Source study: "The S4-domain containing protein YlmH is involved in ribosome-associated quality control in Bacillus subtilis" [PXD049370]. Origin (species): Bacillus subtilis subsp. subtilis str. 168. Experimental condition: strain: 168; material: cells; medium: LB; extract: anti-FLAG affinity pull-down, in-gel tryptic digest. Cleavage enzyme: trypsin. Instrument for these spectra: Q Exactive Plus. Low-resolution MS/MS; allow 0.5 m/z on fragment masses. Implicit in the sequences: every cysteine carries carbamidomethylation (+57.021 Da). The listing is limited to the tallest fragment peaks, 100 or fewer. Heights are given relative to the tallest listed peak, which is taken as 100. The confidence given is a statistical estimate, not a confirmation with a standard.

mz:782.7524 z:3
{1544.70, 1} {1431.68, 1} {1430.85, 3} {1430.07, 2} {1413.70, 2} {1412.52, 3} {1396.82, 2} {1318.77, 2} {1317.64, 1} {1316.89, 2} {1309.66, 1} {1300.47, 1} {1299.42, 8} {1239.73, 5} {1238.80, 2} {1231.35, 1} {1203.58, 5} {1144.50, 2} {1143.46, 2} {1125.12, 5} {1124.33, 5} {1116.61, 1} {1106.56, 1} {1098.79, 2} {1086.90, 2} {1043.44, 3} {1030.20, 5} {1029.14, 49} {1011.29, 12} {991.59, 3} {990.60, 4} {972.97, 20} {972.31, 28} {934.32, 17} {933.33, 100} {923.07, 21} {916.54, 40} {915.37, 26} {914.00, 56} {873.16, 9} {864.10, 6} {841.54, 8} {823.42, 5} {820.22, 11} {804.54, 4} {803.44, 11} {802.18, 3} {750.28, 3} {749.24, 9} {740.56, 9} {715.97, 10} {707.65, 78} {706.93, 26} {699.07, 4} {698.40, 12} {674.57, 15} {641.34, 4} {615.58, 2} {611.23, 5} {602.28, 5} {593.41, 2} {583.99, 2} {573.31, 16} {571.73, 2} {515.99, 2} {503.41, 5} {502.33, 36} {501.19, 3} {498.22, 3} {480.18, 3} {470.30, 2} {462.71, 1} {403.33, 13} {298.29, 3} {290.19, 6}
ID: LEEETFAIPISSIIETAVIDR (firm)
PTMs: none
Precursor error: -0.5 ppm
Backbone bonds with an ion: 17 of 20
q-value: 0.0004
Observed mass: 2345.235 Da
Order not fixed by the main ion series: L1-E4
Peak labels: 290.19: y2+, 403.33: y3+, 501.19: b4+, 502.33: y4+, 503.41: y4+ M+1, 573.31: y5+, 602.28: b5+, 674.57: y6+, 698.40: y13-H2O++, 706.93: b13-H2O++, 707.65: y13++, 715.97: b13++, 749.24: b6+, 750.28: b6+ M+1, 803.44: y7+, 804.54: y7+ M+1, 820.22: b7+, 864.10: y16-H2O++, 873.16: y16++, 914.00: b17-H2O++, 915.37: b8-H2O+, 916.54: y8+, 923.07: b17++, 933.33: b8+, 934.32: b8+ M+1, 972.31: b18++, 1029.14: b19++, 1086.90: b20++, 1116.61: y10+, 1143.46: b10+, 1203.58: y11+, 1316.89: y12+, 1317.64: b12+, 1430.85: b13+, 1431.68: b13+ M+1